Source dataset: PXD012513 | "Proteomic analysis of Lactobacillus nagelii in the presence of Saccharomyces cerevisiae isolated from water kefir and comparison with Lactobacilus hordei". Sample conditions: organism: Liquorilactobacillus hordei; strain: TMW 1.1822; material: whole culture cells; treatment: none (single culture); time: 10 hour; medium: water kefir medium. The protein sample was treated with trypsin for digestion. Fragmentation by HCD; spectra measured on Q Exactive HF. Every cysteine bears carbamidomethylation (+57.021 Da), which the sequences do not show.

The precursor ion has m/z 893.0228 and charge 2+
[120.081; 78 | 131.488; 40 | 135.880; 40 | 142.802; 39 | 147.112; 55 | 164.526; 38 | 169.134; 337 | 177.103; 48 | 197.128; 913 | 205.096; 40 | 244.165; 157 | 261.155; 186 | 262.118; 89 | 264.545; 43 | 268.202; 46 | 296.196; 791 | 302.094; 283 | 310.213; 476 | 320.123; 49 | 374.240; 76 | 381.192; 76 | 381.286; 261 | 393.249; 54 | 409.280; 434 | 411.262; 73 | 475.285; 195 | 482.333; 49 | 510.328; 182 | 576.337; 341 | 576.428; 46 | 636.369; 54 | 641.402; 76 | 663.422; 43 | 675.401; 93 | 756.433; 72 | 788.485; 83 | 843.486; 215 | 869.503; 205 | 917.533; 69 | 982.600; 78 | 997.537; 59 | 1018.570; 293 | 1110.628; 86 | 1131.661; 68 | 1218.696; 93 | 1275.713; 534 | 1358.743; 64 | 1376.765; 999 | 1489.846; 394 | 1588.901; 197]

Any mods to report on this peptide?
Nope.

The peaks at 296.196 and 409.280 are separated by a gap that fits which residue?
A difference of 113.084 is observed; it matches leucine or isoleucine (L/I), residue mass 113.084.

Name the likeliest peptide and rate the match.
VPVITGSLTELVTTLNK 99%

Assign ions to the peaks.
{"y1+": 147.112, "y2+": 261.155, "y3+": 374.240, "y4+": 475.285, "y5+": 576.337, "y6+": 675.401, "y7+": 788.485, "y8+": 917.533, "y9+": 1018.570, "y10+": 1131.661, "y11+": 1218.696, "y12+": 1275.713, "y13+": 1376.765, "y14+": 1489.846, "y15+": 1588.901, "y16++": 843.486, "b2+": 197.128, "b3+": 296.196, "b4+": 409.280, "b5+": 510.328, "b11+": 1110.628, "y13-H2O+": 1358.743, "b7-H2O+": 636.369, "a2+": 169.134, "a3+": 268.202, "a4+": 381.286, "a5+": 482.333, "PVI internal": 310.213, "PVIT internal": 411.262}